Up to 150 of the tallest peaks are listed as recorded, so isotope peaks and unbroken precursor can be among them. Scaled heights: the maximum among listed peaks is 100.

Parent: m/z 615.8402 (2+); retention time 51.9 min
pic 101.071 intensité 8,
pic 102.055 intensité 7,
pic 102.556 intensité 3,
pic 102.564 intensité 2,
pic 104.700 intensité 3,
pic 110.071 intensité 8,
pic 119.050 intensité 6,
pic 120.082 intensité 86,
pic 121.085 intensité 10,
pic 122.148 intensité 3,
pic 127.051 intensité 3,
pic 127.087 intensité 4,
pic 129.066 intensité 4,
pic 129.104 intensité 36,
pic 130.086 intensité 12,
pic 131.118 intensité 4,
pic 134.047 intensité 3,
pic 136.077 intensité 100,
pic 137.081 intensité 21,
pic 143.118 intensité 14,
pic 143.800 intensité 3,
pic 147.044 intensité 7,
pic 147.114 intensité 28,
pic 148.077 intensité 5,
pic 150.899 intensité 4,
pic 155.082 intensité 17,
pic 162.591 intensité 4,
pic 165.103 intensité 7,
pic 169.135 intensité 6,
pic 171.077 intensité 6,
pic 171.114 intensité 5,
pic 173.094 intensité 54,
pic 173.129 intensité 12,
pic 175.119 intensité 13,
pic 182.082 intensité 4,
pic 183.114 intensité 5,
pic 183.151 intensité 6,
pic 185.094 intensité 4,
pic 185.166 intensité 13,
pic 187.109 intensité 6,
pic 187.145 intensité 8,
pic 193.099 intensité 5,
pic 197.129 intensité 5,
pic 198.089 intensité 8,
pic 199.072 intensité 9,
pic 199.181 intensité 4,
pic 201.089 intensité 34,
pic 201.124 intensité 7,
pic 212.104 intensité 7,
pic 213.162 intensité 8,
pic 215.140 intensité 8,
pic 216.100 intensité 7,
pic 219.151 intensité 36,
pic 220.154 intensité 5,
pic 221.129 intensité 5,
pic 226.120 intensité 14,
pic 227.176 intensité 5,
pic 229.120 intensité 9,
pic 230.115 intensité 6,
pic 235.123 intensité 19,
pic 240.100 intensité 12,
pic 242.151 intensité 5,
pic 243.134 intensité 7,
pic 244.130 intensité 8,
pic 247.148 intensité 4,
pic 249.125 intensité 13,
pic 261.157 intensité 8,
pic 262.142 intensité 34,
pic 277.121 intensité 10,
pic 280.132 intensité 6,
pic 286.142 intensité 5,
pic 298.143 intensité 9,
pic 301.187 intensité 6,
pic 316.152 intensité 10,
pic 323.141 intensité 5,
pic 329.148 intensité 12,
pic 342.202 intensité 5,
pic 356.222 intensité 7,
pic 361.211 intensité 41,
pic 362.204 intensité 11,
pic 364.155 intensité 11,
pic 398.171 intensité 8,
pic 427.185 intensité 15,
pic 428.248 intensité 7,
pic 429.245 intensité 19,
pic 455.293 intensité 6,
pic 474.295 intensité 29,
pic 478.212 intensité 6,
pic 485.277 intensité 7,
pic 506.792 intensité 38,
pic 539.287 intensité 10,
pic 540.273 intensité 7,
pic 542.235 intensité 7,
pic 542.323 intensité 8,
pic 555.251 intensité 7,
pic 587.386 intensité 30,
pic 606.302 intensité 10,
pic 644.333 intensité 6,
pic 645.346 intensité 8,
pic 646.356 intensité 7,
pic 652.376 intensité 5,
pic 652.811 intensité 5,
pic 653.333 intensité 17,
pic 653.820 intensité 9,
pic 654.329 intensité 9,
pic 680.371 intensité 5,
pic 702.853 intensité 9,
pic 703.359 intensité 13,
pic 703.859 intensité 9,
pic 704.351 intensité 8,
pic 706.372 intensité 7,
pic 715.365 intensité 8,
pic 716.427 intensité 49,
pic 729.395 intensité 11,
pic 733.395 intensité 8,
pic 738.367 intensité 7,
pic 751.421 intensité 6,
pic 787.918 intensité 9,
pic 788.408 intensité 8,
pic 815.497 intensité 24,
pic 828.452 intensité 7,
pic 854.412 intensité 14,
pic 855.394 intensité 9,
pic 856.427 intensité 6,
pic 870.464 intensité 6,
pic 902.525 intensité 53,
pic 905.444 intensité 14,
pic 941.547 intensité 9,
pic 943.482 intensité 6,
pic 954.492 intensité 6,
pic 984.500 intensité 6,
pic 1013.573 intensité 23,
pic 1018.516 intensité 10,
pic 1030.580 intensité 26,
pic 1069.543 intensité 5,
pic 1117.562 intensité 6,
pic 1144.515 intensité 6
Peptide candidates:
1) AEQSVELIVDK | 0.99
PTMs: none | Theoretical neutral mass: 1229.6503 Da | Mass error: +12.6 ppm | Bond coverage: 9 of 10 | Observed mass: 1229.666 Da
Fragment annotation: 173.094 a2, 902.525 y8, 716.427 y6, 361.211 y3, 506.792 y9-H2O 2+, 129.104 y1-H2O, 262.142 y2, 201.089 b2, 587.386 y5, 474.295 y4, 147.114 y1, 1030.580 y9, 815.497 y7, 130.086 y1-NH3, 329.148 b3, 316.152 int(SVE), 298.143 int(SVE-H2O), 101.071 Imm-Q, 244.130 y2-H2O, 398.171 b4-H2O, 102.055 Imm-E, 356.222 int(ELI), 455.293 int(VELI), 870.464 b8, 342.202 int(VEL)

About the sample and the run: The peptides result from digestion with trypsin. The instrument was Orbitrap Fusion Lumos, and the fragmentation method was HCD.